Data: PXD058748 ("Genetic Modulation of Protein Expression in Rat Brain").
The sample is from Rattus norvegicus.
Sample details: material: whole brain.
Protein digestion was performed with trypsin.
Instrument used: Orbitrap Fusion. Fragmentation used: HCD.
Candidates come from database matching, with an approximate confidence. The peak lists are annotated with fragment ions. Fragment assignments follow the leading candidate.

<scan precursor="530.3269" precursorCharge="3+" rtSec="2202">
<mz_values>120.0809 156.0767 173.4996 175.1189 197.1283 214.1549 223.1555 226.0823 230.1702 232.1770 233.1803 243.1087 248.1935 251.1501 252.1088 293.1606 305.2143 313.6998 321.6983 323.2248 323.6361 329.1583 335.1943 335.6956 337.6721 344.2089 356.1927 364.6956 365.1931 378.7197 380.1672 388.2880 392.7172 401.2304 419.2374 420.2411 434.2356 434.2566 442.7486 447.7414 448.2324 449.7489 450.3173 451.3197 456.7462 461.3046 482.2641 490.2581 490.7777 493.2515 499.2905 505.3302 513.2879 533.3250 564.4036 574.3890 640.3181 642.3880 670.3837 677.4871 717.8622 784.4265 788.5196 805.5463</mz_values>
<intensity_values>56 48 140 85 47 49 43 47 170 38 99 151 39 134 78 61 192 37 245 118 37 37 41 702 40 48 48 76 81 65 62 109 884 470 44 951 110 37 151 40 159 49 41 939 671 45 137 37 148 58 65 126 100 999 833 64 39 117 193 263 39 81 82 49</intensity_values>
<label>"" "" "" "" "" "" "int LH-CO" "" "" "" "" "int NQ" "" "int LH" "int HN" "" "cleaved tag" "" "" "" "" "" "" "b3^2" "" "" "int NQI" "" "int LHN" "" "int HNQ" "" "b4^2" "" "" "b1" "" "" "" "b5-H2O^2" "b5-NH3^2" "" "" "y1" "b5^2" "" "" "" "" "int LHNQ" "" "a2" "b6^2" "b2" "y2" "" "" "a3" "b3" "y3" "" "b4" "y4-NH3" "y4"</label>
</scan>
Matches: {"[TMTpro]-DLHNQIIK[TMTpro]": "99%"}
Modified residues: a TMTpro tag on the N-terminus and a TMTpro tag on K8; Theoretical neutral mass: 1587.9594 Da; Matched intensity: 71%; Cleavages seen: 7 of 7; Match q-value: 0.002; From protein: Unconventional myosin-IXb (Myo9b, Q63358); Protein positions: 742-749; Observed mass: 1587.959 Da